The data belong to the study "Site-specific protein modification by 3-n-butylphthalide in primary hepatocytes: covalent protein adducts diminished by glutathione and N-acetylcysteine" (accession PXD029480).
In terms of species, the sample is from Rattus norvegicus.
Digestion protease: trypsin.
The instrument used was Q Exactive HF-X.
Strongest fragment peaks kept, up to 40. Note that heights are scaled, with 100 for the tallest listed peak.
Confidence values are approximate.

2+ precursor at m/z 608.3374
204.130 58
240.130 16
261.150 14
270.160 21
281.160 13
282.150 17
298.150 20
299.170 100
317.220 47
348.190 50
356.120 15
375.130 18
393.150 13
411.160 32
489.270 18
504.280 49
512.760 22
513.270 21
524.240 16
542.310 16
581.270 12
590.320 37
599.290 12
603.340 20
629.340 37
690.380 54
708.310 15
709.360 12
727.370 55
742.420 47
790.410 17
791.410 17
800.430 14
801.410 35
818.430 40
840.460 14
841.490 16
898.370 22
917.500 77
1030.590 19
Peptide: NAIVQSVGVSGGK 0.99
Monoisotopic mass: 1214.6619 Da | Precursor error: -1.4 ppm | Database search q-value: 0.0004 | Source protein: Apoptosis-inducing factor 1, mitochondrial (Aifm1, Q9JM53) | Position in protein: 365-377 | Observed mass: 1214.660 Da | Peptide ends: one end was not made by the enzyme
Interpreted peaks: b3+ = 299.170; y10+ = 917.500; y8+ = 690.380; y4+ = 348.190; y6+ = 504.280; y9+ = 818.430; y9-NH3+ = 801.410; y7+ = 603.340; y11+ = 1030.590; b3-NH3+ = 282.150; y12-H2O++ = 542.310; y9-H2O+ = 800.430; b3-H2O+ = 281.160